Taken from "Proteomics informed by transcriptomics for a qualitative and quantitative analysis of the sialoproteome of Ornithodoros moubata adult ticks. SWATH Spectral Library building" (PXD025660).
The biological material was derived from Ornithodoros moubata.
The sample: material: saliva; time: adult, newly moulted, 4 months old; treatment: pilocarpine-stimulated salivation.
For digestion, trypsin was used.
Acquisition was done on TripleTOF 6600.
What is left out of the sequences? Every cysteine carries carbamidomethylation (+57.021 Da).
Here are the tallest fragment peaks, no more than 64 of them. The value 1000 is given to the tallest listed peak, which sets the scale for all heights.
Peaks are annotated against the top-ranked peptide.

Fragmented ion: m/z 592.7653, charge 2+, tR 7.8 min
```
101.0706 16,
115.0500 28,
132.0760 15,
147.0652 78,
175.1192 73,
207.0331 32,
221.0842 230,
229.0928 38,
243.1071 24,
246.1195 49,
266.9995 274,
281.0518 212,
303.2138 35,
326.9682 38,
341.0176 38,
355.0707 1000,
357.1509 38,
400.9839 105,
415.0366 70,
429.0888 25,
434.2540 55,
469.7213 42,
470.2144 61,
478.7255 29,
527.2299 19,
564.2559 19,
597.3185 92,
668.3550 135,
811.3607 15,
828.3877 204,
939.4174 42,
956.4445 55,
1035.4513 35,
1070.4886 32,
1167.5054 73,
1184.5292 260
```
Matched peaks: 175.12 -> y1 | 303.21 -> y2 | 434.25 -> y3 | 597.32 -> y4 | 668.36 -> y5 | 828.39 -> y6 | 956.44 -> y7 | 478.73 -> y7++ | 1070.49 -> y8 | 564.26 -> y9++ | 115.05 -> b2 | 229.09 -> b3 | 357.15 -> b4 | 811.36 -> y6-NH3 | 939.42 -> y7-NH3 | 470.21 -> y7-NH3++ | 527.23 -> y8-NH3++ | 1184.53 -> precursor | 101.07 -> imm(Q)
Match: GGNQCAYMKR
P(correct): 0.99
Modified residues: only the fixed ones
Calculated monoisotopic mass: 1183.5226 Da
Protein: TSGP4 (M9W8K9)
Observed mass: 1183.516 Da
Residues whose order the peaks leave open: none